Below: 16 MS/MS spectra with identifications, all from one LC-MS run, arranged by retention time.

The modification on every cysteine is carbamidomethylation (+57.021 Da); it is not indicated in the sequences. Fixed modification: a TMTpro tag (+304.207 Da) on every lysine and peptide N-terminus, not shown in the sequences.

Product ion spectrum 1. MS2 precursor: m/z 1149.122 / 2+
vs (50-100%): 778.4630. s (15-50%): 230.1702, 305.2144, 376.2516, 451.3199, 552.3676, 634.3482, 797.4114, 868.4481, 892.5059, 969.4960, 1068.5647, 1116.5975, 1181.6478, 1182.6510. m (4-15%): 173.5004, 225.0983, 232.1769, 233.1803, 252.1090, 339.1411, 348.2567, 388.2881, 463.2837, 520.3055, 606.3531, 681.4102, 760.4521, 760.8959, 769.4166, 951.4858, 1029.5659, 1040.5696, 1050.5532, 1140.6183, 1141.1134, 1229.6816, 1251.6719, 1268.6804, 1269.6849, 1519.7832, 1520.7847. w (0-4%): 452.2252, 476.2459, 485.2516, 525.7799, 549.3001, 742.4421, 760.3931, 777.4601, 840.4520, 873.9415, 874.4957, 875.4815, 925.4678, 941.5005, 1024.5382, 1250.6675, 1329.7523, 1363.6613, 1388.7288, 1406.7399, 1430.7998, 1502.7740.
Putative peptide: ASGNYATVISHNPETK (0.99)
PTMs: only the fixed ones | Calculated mass: 2296.2309 Da | Cleavages seen: 15 of 15 | Order taken from the database: none
Fragment ions: 225.10 int. SH, 252.11 int. HN, 305.21 tag ion, 339.14 int. SHN, 348.26 a1, 376.25 b1, 451.32 y1, 452.23 int. ISHN, 463.28 b2, 520.31 b3, 552.37 y2, 606.35 a4, 634.35 b4, 681.41 y3, 760.39 b12²⁺, 760.45 y4-H2O, 769.42 a5, 778.46 y4, 797.41 b5, 840.45 a6, 868.45 b6, 874.50 y5-H2O, 875.48 y5-NH3, 892.51 y5, 941.50 a7, 951.49 b7-H2O, 969.50 b7, 1029.57 y6, 1040.57 a8, 1050.55 b8-H2O, 1068.56 b8, 1116.60 y7, 1140.62 prec-NH3²⁺, 1141.11 prec-NH3²⁺+i, 1181.65 b9, 1182.65 b9+i, 1229.68 y8, 1250.67 b10-H2O, 1268.68 b10, 1269.68 b10+i, 1519.78 b12

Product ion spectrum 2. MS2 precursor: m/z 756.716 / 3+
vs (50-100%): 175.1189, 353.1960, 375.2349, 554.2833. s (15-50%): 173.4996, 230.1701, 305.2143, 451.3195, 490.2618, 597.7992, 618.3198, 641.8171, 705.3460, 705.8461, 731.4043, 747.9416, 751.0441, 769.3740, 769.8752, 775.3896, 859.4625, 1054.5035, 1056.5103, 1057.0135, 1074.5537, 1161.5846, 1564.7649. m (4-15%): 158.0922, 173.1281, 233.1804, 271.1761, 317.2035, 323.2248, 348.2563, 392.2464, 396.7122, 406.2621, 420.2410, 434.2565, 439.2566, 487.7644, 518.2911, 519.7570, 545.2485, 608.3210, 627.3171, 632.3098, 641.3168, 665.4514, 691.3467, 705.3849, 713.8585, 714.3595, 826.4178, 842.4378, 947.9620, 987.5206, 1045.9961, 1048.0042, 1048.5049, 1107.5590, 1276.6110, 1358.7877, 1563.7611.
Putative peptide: REDSLSDSSQQLQDSLR (0.99)
PTMs: only the fixed ones | Calculated mass: 2267.1314 Da | Cleavages seen: 12 of 16 | Protein match: ELKS/RAB6-interacting/CAST family member 1 (Erc1, A0A8I6GKZ4) | Taxon: Rattus norvegicus | Order taken from the database: R1-D3, L5-S6, S15-L16
Fragment ions: 158.09 y1-NH3, 175.12 y1, 271.18 y2-NH3, 305.21 tag ion, 353.20 b3²⁺, 375.23 y3, 396.71 b4²⁺, 487.76 b6-H2O²⁺, 490.26 y4, 554.28 b7²⁺, 597.80 b8²⁺, 618.32 y5, 632.31 b9-H2O²⁺, 641.32 b9²⁺, 705.35 b10²⁺, 705.38 b3, 705.85 b10²⁺+i, 731.40 y6, 751.04 prec-NH3³⁺, 769.37 b11²⁺, 769.88 b11²⁺+i, 775.39 b4-NH3, 842.44 y7-NH3, 859.46 y7, 987.52 y8, 1074.55 y9, 1107.56 b7, 1161.58 y10, 1276.61 y11, 1563.76 y14, 1564.76 y14+i

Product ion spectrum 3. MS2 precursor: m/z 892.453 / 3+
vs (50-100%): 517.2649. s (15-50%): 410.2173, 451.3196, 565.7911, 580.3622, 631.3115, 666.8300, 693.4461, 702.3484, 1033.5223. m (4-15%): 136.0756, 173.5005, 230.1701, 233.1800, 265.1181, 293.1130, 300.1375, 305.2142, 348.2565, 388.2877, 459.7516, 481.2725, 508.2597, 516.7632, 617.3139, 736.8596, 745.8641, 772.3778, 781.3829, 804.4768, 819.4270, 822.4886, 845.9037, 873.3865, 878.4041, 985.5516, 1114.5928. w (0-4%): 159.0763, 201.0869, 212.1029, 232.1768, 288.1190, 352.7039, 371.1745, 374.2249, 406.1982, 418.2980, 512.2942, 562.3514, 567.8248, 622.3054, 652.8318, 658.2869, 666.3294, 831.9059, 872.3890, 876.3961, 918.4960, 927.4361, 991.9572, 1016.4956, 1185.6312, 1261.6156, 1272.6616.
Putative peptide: RNEDVDPMAASAEYELEK (0.99)
PTMs: only the fixed ones | Calculated mass: 2674.3405 Da | Cleavages seen: 15 of 17 | Protein match: Neurabin-2 (Ppp1r9b, O35274) | Taxon: Rattus norvegicus | Order taken from the database: R1-E3
Fragment ions: 136.08 immonium Y, 159.08 int. AS, 201.09 int. AE, 265.12 int. EY-CO, 288.12 int. SAE, 293.11 int. EY, 300.14 int. PMA, 305.21 tag ion, 352.70 b3²⁺, 371.17 int. PMAA, 406.20 int. YEL, 410.22 b4²⁺, 451.32 y1, 459.75 b5²⁺, 508.26 b6-H2O²⁺, 517.26 b6²⁺, 562.35 y2-H2O, 565.79 b7²⁺, 580.36 y2, 622.31 b8-H2O²⁺, 631.31 b8²⁺, 666.83 b9²⁺, 693.45 y3, 702.35 b10²⁺, 736.86 b11-H2O²⁺, 745.86 b11²⁺, 772.38 b12-H2O²⁺, 781.38 b12²⁺, 804.48 y4-H2O, 819.43 b4, 822.49 y4, 845.90 b13²⁺, 918.50 b5, 927.44 b14²⁺, 985.55 y5, 991.96 b15²⁺, 1016.50 b6-NH3, 1033.52 b6, 1114.59 y6, 1185.63 y7, 1261.62 b8, 1272.66 y8

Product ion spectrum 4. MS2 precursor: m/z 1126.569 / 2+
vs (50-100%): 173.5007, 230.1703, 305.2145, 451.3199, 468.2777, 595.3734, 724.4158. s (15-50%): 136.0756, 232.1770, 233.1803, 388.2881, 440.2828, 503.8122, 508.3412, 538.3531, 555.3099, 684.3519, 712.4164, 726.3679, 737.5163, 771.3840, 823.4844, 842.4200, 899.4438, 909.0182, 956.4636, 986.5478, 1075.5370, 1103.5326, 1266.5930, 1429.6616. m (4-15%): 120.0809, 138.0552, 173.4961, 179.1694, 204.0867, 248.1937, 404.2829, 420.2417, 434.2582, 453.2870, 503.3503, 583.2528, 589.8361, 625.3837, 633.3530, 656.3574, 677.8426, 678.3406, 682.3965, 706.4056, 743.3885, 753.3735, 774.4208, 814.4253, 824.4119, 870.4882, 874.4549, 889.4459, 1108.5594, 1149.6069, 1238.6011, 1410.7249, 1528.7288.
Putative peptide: YSESAGGFYYVESGK (0.99)
PTMs: only the fixed ones | Calculated mass: 2251.1294 Da | Cleavages seen: 14 of 14 | Protein match: Nucleoporin 160 (Nup160, D3ZBL6) | Taxon: Rattus norvegicus | Order taken from the database: none
Fragment ions: 120.08 immonium F, 136.08 immonium Y, 305.21 tag ion, 440.28 a1, 451.32 y1, 468.28 b1, 508.34 y2, 555.31 b2, 595.37 y3, 656.36 a3, 684.35 b3, 706.41 y4-H2O, 724.42 y4, 743.39 a4, 753.37 b4-H2O, 771.38 b4, 814.43 a5, 823.48 y5, 824.41 b5-H2O, 842.42 b5, 899.44 b6, 956.46 b7, 986.55 y6, 1075.54 a8, 1103.53 b8, 1149.61 y7, 1238.60 a9, 1266.59 b9, 1410.72 y10, 1429.66 b10, 1528.73 b11

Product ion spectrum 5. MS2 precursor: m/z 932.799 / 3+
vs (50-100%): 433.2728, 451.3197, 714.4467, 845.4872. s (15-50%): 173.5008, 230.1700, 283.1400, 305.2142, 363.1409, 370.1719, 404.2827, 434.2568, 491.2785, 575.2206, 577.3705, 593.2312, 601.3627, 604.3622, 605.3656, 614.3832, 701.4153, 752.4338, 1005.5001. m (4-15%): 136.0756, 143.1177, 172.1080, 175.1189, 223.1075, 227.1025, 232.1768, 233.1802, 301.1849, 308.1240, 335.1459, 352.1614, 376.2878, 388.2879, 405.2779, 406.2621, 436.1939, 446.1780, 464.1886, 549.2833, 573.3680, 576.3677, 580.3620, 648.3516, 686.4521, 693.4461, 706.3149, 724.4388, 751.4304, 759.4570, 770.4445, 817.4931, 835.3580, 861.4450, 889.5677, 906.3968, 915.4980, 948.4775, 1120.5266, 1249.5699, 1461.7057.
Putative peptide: QPAIMPGQSYGLEDGSCSYK (0.99)
PTMs: only the fixed ones | Calculated mass: 2795.3755 Da | Cleavages seen: 12 of 19 | Order taken from the database: P2-A3, P6-L12
Fragment ions: 136.08 immonium Y, 283.14 int. PGQ, 305.21 tag ion, 308.12 int. SYG, 370.17 int. PGQS, 405.28 a1, 433.27 b1, 451.32 y1, 573.37 a3, 601.36 b3, 614.38 y2, 686.45 a4, 701.42 y3, 714.45 b4, 817.49 a5, 845.49 b5, 861.45 y4, 948.48 y5, 1005.50 y6, 1120.53 y7, 1249.57 y8

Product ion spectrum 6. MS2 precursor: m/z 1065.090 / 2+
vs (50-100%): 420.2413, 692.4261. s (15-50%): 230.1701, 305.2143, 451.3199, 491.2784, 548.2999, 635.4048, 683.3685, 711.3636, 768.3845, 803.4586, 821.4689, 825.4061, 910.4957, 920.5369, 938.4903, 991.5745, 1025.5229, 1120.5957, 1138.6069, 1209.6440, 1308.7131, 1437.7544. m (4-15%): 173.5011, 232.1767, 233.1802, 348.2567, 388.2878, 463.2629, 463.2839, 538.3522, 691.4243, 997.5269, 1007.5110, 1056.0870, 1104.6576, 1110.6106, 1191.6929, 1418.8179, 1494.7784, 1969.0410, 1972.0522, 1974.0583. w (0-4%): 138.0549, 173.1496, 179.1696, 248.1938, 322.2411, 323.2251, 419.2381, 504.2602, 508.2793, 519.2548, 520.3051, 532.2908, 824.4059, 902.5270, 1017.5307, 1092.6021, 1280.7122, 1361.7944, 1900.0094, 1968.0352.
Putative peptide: DAGYGGISLAVEGPSK (0.99)
PTMs: only the fixed ones | Calculated mass: 2128.1661 Da | Cleavages seen: 15 of 15 | Protein match: Filamin B (Flnb, A0A0G2JXT8) | Taxon: Rattus norvegicus | Order taken from the database: none
Fragment ions: 305.21 tag ion, 420.24 b1, 451.32 y1, 463.28 a2, 491.28 b2, 520.31 a3, 538.35 y2, 548.30 b3, 635.40 y3, 683.37 a4, 692.43 y4, 711.36 b4, 768.38 b5, 803.46 y5-H2O, 821.47 y5, 825.41 b6, 902.53 y6-H2O, 910.50 a7, 920.54 y6, 938.49 b7, 991.57 y7, 997.53 a8, 1007.51 b8-H2O, 1025.52 b8, 1056.09 prec-H2O²⁺, 1104.66 y8, 1110.61 a9, 1120.60 b9-H2O, 1138.61 b9, 1191.69 y9, 1209.64 b10, 1280.71 a11, 1308.71 b11, 1361.79 y11, 1418.82 y12, 1437.75 b12, 1494.78 b13

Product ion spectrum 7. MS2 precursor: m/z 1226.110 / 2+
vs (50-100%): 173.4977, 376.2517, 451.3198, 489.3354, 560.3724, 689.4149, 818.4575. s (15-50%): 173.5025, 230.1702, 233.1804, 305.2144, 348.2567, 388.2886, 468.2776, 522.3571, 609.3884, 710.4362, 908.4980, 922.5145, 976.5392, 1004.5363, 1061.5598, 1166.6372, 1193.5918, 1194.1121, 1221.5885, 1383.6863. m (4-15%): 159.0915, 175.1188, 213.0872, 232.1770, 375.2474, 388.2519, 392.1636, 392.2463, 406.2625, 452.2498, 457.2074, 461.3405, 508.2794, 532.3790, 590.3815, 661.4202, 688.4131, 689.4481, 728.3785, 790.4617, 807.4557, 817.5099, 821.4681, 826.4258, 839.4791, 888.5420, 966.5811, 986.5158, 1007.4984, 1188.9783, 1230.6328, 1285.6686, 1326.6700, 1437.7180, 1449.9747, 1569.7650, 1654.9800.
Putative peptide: ALAEEWGCPFM(+15.99)ETSAK (0.99)
PTMs: oxidation on M11 | Calculated mass: 2450.2107 Da | Cleavages seen: 14 of 15 | Protein match: Ras-related protein Rap-2 (Rap2a, A0ABK0M907) | Taxon: Rattus norvegicus | Order taken from the database: P9-F10
Fragment ions: 159.09 immonium W, 305.21 tag ion, 348.26 a1, 376.25 b1, 392.16 int. PFM(+15.99), 451.32 y1, 461.34 a2, 489.34 b2, 522.36 y2, 532.38 a3, 560.37 b3, 609.39 y3, 661.42 a4, 689.41 b4, 710.44 y4, 790.46 a5, 818.46 b5, 821.47 y5-H2O, 839.48 y5, 922.51 y6-CH4SO, 976.54 a6, 986.52 y6, 1004.54 b6, 1061.56 b7, 1166.64 y8-CH4SO, 1193.59 a8, 1194.11 prec-CH4SO²⁺, 1221.59 b8, 1230.63 y8, 1326.67 y9-CH4SO, 1383.69 y10-CH4SO, 1569.77 y11-CH4SO

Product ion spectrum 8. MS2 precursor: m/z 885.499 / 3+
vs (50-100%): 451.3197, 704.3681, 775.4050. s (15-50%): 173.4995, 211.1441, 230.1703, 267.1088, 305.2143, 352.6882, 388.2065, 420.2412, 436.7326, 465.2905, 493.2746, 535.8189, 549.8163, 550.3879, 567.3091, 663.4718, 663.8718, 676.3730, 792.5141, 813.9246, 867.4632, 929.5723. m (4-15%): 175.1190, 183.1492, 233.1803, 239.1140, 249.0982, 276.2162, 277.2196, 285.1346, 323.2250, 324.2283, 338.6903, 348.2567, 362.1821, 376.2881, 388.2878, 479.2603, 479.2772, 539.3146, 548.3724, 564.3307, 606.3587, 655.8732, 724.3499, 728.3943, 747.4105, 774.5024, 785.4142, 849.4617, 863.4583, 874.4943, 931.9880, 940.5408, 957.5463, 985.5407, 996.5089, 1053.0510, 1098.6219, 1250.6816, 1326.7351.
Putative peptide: DFHAPLIIDENGVHELVK (0.99)
PTMs: only the fixed ones | Calculated mass: 2653.4725 Da | Cleavages seen: 17 of 17 | Order taken from the database: none
Fragment ions: 183.15 int. PL-CO, 211.14 int. PL, 239.11 int. HE-CO, 249.10 int. HE-H2O, 267.11 int. HE, 285.13 int. FH, 305.21 tag ion, 324.23 int. PLI, 352.69 b3²⁺, 388.21 b4²⁺, 420.24 b1, 436.73 b5²⁺, 451.32 y1, 465.29 y5²⁺, 479.26 int. VHEL, 493.27 b6²⁺, 539.31 a2, 549.82 b7²⁺, 550.39 y2, 567.31 b2, 606.36 b8²⁺, 655.87 y9-H2O²⁺, 663.47 y3, 663.87 b9²⁺, 676.37 a3, 704.37 b3, 728.39 b10²⁺, 747.41 a4, 774.50 y4-H2O, 775.41 b4, 785.41 b11²⁺, 792.51 y4, 813.92 b12²⁺, 863.46 b13²⁺, 929.57 y5, 931.99 b14²⁺, 940.54 y14²⁺, 957.55 a6, 985.54 b6, 996.51 b15²⁺, 1053.05 b16²⁺, 1098.62 b7, 1326.74 b9

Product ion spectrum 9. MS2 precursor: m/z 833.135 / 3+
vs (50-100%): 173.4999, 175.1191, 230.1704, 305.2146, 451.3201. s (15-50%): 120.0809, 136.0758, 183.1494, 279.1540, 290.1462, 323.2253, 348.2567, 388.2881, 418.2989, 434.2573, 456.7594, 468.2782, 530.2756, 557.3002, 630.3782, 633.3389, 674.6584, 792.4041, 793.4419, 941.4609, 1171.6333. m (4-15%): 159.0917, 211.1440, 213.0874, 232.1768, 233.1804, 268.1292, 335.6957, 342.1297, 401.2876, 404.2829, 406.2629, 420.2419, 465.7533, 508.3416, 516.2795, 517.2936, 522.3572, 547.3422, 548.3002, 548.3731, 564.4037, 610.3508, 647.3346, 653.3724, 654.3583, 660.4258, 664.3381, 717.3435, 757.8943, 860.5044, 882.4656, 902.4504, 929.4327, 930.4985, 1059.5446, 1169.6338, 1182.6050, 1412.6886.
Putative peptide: ELLAEYKIGELNPEDR (0.90)
PTMs: only the fixed ones | Calculated mass: 2496.3721 Da | Cleavages seen: 7 of 15 | Protein match: Sulfite oxidase, mitochondrial (Suox, Q07116) | Taxon: Rattus norvegicus | Order taken from the database: A4-E5, Y6-I8, G9-E14
Fragment ions: 136.08 immonium Y, 175.12 y1, 290.15 y2, 305.21 tag ion, 406.26 a1, 434.26 b1, 547.34 b2, 660.43 b3, 860.50 b5, 929.43 y8

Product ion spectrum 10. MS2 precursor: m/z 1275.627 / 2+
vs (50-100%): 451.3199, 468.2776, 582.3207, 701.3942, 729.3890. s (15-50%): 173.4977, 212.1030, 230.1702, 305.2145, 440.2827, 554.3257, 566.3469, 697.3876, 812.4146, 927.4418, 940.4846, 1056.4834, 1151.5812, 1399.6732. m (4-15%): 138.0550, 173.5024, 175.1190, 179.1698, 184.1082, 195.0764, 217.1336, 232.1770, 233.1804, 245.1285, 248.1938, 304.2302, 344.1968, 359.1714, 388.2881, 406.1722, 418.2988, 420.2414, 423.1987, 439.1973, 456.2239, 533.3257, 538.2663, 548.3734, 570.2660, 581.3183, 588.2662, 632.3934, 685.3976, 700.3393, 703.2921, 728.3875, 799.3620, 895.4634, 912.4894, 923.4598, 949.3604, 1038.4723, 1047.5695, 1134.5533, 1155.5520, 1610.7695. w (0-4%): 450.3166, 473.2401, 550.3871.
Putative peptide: YNFPNPNPFVEDDMDK (0.99)
PTMs: only the fixed ones | Calculated mass: 2549.2394 Da | Cleavages seen: 12 of 15 | Order taken from the database: P4-N5, P6-N7, P8-F9
Fragment ions: 184.11 int. PN-CO, 212.10 int. PN, 217.13 int. FP-CO, 245.13 int. FP, 305.21 tag ion, 344.20 int. PFV, 359.17 int. NFP, 423.20 int. PNPN, 440.28 a1, 451.32 y1, 456.22 int. FPNP, 468.28 b1, 473.24 int. PFVE, 554.33 a2, 566.35 y2, 582.32 b2, 588.27 int. PFVED, 697.39 y3, 700.34 y9²⁺, 701.39 a3, 703.29 int. PFVEDD, 729.39 b3, 812.41 y4, 912.49 a5, 923.46 b5-NH3, 927.44 y5, 940.48 b5, 1038.47 y6-H2O, 1056.48 y6, 1134.55 b7-NH3, 1151.58 b7, 1155.55 y7, 1399.67 y9, 1610.77 y11

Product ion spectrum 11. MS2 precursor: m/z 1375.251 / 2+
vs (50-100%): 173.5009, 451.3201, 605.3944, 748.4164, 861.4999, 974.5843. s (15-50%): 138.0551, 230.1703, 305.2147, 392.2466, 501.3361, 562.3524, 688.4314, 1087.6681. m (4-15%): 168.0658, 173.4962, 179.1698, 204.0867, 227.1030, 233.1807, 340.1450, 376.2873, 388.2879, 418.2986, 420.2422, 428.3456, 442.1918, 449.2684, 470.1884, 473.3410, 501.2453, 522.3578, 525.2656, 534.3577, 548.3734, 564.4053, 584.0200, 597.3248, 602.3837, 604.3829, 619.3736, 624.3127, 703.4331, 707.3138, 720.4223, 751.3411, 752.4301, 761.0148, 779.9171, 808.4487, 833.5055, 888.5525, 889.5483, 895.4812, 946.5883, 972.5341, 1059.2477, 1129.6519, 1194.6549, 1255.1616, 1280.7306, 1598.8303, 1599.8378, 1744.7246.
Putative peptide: SGLGELILPENEPGSSIM(+15.99)PGK (0.99)
PTMs: oxidation on M18 | Calculated mass: 2748.4865 Da | Cleavages seen: 11 of 20 | Protein match: Fumarate hydratase, mitochondrial (Fh, P14408) | Taxon: Rattus norvegicus | Order taken from the database: P9-I17, P19-G20
Fragment ions: 227.10 int. PE, 305.21 tag ion, 392.25 b1, 449.27 b2, 451.32 y1, 470.19 int. PENE, 534.36 a3, 562.35 b3, 605.39 y3, 619.37 b4, 688.43 y4-CH4SO, 720.42 a5, 748.42 b5, 752.43 y4, 833.51 a6, 861.50 b6, 888.55 y6-CH4SO, 889.55 y6-CH4SO+i, 946.59 a7, 974.58 b7, 1087.67 b8, 1129.65 y9-CH4SO, 1598.83 y13-CH4SO

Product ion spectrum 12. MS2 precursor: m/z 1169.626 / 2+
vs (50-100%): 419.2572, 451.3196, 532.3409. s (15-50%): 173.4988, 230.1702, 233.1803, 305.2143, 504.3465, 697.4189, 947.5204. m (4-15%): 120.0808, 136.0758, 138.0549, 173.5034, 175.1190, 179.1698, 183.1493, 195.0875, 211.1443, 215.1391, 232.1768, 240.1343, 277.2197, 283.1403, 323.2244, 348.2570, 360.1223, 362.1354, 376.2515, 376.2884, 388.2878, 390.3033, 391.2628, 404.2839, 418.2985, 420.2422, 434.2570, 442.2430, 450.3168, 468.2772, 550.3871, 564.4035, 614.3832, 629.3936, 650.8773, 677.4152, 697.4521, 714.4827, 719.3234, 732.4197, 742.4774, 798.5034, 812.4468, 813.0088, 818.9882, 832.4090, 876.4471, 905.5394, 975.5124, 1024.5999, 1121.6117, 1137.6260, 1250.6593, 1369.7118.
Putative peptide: NLPIYSEEIVDM(+15.99)YK (0.99)
PTMs: oxidation on M12 | Calculated mass: 2337.2423 Da | Cleavages seen: 11 of 13 | Protein match: Myosin-9 (Myh9, Q62812) | Taxon: Rattus norvegicus | Order taken from the database: S6-E7, D11-M12
Fragment ions: 136.08 immonium Y, 183.15 int. LP-CO, 211.14 int. LP, 305.21 tag ion, 362.14 int. VDM(+15.99), 391.26 a1, 419.26 b1, 451.32 y1, 504.35 a2, 532.34 b2, 614.38 y2, 629.39 b3, 697.42 y3-CH4SO, 714.48 a4, 719.32 int. PIYSEE, 742.48 b4, 812.45 y4-CH4SO, 876.45 y4, 905.54 b5, 975.51 y5, 1024.60 y6-CH4SO, 1121.61 b7, 1137.63 prec-CH4SO²⁺, 1250.66 b8, 1369.71 y9-CH4SO

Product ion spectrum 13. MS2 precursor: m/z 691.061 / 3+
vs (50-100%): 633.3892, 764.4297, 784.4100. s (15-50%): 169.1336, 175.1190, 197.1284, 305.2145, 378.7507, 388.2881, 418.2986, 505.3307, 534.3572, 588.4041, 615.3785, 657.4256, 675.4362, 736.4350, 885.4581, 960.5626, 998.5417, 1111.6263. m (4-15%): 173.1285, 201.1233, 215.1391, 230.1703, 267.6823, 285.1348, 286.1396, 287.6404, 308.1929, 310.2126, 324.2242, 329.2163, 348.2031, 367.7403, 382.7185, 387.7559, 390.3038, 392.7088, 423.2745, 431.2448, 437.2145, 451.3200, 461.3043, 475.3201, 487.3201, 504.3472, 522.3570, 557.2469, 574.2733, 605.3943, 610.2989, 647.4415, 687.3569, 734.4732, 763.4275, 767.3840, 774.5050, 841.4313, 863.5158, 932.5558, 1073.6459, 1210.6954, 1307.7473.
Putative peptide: ISQMPVILTPLHFDR (0.99)
PTMs: only the fixed ones | Calculated mass: 2070.1621 Da | Cleavages seen: 13 of 14 | Protein match: GMP synthase [glutamine-hydrolyzing] (Gmps, Q4V7C6) | Taxon: Rattus norvegicus | Order taken from the database: F13-D14
Fragment ions: 169.13 int. PV-CO, 175.12 y1, 197.13 int. PV, 215.14 int. LT, 285.13 int. HF, 287.64 y4²⁺, 305.21 tag ion, 310.21 int. PVI, 348.20 int. PLH, 390.30 a1, 392.71 y6²⁺, 418.30 b1, 437.21 y3, 487.32 b2-H2O, 505.33 b2, 557.25 y4-NH3, 574.27 y4, 605.39 a3, 610.30 int. PLHFD, 615.38 b3-H2O, 633.39 b3, 687.36 y5, 736.44 a4, 764.43 b4, 767.38 y6-NH3, 784.41 y6, 885.46 y7, 998.54 y8, 1111.63 y9, 1210.70 y10, 1307.75 y11

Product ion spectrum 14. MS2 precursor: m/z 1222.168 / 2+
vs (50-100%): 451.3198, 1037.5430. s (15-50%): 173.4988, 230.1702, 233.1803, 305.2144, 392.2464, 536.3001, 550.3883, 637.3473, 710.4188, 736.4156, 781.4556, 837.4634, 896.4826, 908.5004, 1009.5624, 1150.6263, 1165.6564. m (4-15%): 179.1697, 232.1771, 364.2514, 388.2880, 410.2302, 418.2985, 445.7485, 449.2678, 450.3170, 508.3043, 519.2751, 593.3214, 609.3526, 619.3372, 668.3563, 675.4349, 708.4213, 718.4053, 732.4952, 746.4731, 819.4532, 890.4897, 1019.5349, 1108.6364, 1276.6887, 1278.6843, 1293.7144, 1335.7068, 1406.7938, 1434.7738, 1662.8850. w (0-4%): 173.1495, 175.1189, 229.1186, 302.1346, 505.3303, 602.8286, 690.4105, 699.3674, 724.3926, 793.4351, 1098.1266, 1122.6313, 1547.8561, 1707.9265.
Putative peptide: SGSTVTAEIQGVIDACVK (0.99)
PTMs: only the fixed ones | Calculated mass: 2442.3285 Da | Cleavages seen: 17 of 17 | Protein match: AP-3 complex subunit mu-2 (Ap3m2, P53678) | Taxon: Rattus norvegicus | Order taken from the database: none
Fragment ions: 229.12 int. ID, 302.13 int. TAE, 305.21 tag ion, 364.25 a1, 392.25 b1, 449.27 b2, 451.32 y1, 508.30 a3, 536.30 b3, 550.39 y2, 609.35 a4, 619.34 b4-H2O, 637.35 b4, 708.42 a5, 710.42 y3, 718.41 b5-H2O, 736.42 b5, 781.46 y4, 819.45 b6-H2O, 837.46 b6, 890.49 b7-H2O, 896.48 y5, 908.50 b7, 1009.56 y6, 1019.53 b8-H2O, 1037.54 b8, 1108.64 y7, 1122.63 a9, 1150.63 b9, 1165.66 y8, 1276.69 y9-NH3, 1278.68 b10, 1293.71 y9, 1335.71 b11, 1406.79 y10, 1434.77 b12, 1547.86 b13, 1662.89 b14, 1707.93 y13

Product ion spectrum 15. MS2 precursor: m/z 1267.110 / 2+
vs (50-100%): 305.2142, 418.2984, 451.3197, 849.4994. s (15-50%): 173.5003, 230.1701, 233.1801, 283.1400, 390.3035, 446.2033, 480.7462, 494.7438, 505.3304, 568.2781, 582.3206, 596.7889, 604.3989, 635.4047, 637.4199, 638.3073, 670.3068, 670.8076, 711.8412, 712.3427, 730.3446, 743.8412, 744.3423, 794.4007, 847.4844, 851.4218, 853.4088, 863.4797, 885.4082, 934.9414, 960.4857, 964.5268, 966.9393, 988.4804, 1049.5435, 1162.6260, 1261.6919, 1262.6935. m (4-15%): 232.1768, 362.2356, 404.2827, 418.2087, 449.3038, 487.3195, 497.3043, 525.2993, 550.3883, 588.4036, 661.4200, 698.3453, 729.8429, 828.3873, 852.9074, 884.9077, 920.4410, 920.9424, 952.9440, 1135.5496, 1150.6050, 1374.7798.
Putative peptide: GYGPDGHFGM(+15.99)FPANYVELIE (0.90)
PTMs: oxidation on M10 | Calculated mass: 2532.1956 Da | Cleavages seen: 10 of 19 | Protein match: Drebrin-like protein (Dbnl, Q9JHL4) | Taxon: Rattus norvegicus | Order taken from the database: P4-D5, G9-M10, P12-N14, Y15-E20
Fragment ions: 305.21 tag ion, 362.24 b1, 497.30 a2, 525.30 b2, 582.32 b3, 670.31 b10²⁺, 670.81 b10²⁺+i, 743.84 b11²⁺, 744.34 b11²⁺+i, 794.40 b5, 851.42 b6, 884.91 b14²⁺, 960.49 a7, 988.48 b7, 1135.55 b8

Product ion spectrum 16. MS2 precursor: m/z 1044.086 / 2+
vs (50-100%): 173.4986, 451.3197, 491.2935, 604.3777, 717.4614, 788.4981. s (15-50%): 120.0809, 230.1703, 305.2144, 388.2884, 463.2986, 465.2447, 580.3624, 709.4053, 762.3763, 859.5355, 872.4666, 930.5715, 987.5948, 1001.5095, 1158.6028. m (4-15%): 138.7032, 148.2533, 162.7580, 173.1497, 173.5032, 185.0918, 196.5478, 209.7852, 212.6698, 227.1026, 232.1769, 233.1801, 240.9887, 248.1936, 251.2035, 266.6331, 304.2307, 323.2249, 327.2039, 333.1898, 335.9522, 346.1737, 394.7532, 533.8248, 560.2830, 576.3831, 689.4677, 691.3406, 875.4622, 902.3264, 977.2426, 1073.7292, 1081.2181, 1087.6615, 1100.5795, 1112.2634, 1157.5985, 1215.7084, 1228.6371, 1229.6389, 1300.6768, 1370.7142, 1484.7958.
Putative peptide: WLLAAAGVEYEEK (0.99)
PTMs: only the fixed ones | Calculated mass: 2086.1596 Da | Cleavages seen: 12 of 12 | Order taken from the database: none
Fragment ions: 305.21 tag ion, 327.20 int. LAAA, 451.32 y1, 463.30 a1, 491.29 b1, 576.38 a2, 580.36 y2, 604.38 b2, 689.47 a3, 709.41 y3, 717.46 b3, 788.50 b4, 859.54 b5, 872.47 y4, 930.57 b6, 987.59 b7, 1001.51 y5, 1100.58 y6, 1157.60 y7, 1215.71 b9, 1228.64 y8, 1229.64 y8+i, 1370.71 y10

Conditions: The analysed material came from Rattus norvegicus. The sample: material: whole brain. Protein cleavage by trypsin. Precursors were fragmented using HCD; instrument: Orbitrap Fusion.